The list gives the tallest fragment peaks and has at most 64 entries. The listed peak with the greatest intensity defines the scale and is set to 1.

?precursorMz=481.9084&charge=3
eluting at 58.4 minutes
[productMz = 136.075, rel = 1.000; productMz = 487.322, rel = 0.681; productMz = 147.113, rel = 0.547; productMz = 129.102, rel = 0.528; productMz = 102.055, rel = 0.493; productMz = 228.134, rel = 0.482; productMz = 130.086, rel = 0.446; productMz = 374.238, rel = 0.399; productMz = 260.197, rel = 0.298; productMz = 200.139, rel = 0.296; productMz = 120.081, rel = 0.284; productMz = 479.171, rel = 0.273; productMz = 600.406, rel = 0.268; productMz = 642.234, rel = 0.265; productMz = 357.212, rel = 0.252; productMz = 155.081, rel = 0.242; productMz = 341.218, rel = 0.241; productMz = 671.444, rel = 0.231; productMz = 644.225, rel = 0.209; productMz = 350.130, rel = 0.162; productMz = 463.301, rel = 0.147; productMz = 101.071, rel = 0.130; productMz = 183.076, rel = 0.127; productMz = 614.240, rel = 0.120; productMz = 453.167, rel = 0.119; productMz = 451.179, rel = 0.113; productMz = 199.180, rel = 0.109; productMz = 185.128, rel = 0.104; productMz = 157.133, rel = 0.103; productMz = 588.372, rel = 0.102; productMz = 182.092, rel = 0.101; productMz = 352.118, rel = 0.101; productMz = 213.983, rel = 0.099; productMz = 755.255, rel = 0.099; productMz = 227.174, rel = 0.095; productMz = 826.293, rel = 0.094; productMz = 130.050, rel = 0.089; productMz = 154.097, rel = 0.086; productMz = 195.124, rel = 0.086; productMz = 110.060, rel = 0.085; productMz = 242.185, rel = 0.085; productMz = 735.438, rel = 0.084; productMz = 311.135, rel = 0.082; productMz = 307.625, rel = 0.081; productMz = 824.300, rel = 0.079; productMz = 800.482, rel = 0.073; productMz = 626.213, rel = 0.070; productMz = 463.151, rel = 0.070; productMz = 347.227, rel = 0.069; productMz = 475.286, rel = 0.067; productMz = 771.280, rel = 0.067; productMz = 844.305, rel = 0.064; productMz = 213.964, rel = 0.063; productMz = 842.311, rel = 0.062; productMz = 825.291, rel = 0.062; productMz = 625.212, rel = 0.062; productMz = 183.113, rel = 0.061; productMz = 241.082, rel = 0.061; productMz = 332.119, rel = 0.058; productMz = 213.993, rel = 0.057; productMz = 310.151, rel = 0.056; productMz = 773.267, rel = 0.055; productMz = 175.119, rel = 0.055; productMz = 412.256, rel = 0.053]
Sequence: QAQEYEALLNIK, carrying an aluminium ion in place of three protons (+23.958 Da) at an undetermined site
Probability correct: 0.90
Could also be: nothing close
Protein's organism: Mus musculus
Annotation: immonium Y at 136.075, y4 at 487.322, y1 at 147.113, y1-H2O at 129.102, immonium E at 102.055, int. LN at 228.134, y1-NH3 at 130.086, y3 at 374.238, y2 at 260.197, int. LN-CO at 200.139, y5 at 600.406, y3-NH3 at 357.212, int. LLN at 341.218, y6 at 671.444, b5 at 644.225, a1 at 101.071, b2-NH3 at 183.076, int. LL-CO at 199.180, int. AL at 185.128, int. AL-CO at 157.133, b2-H2O at 182.092, b6-H2O at 755.255, int. LL at 227.174, b7-H2O at 826.293, y2-H2O at 242.185, b3-NH3 at 311.135, y7 at 800.482, b5-H2O at 626.213, b4-H2O at 463.151, b7 at 844.305, b3-H2O at 310.151, b6 at 773.267, int. ALLN at 412.256

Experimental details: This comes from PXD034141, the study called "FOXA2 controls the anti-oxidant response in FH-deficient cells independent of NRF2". Sample source (organism): Mus musculus. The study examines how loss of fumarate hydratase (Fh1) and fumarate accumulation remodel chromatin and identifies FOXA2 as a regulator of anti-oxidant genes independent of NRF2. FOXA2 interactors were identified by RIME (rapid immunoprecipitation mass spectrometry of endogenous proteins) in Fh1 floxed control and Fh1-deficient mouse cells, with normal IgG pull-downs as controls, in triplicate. Sample details: strain: Fh1fl/fl cell line; material: cells; genotype: wild type (Fh1 floxed); time: 48 hours culture; extract: RIME immunoprecipitation, on-bead tryptic digest. Enzymatic digestion was performed using trypsin. Mass spectrometer: Q Exactive HF. Fragmentation method: HCD.